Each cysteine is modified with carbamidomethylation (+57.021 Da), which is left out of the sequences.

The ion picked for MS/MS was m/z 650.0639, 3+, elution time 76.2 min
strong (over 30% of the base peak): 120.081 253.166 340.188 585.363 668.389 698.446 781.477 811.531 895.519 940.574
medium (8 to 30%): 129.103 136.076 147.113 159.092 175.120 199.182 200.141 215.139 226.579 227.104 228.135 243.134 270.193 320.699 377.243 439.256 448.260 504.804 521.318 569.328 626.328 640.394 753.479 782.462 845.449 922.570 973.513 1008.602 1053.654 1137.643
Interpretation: IRPPGFINLQ[+0.9840]ILPELVK
Posterior probability: 0.99
Formula: C93H154N22O23
Calculated monoisotopic mass: 1947.1557 Da
Intensity explained: 90%
Protein match: NAD(P)H-quinone oxidoreductase subunit H, chloroplastic (ndhH, P56753)
Protein positions: 354-370
Protein's organism: Arabidopsis thaliana
Measured neutral mass: 1947.170 Da
Marked peaks: 147.113 y1 | 585.363 y5 | 698.446 y6 | 811.531 y7 | 940.574 y8 | 1053.654 y9 | 270.193 b2 | 521.318 b5 | 668.389 b6 | 781.477 b7 | 895.519 b8 | 448.260 b8++ | 1008.602 b9 | 504.804 b9++ | 1137.643 b10 | 569.328 b10++ | 129.103 y1-H2O | 922.570 y8-H2O | 782.462 y14-H2O++ | 253.166 b2-NH3 | 175.120 b3-H2O++ | 439.256 b8-H2O++ | 640.394 a6 | 753.479 a7 | 200.141 IN-CO internal | 215.139 LQ[+0.9840]-CO internal | 227.104 PE internal | 228.135 IN internal | 243.134 LQ[+0.9840] internal | 340.188 LPE internal | 626.328 PPGFIN internal | 120.081 immonium F

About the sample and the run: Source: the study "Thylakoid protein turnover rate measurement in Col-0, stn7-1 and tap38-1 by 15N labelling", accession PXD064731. Species of origin: Arabidopsis thaliana. Digestion enzyme: trypsin. Tandem mass spectra were obtained on Orbitrap Exploris 240 by means of HCD fragmentation.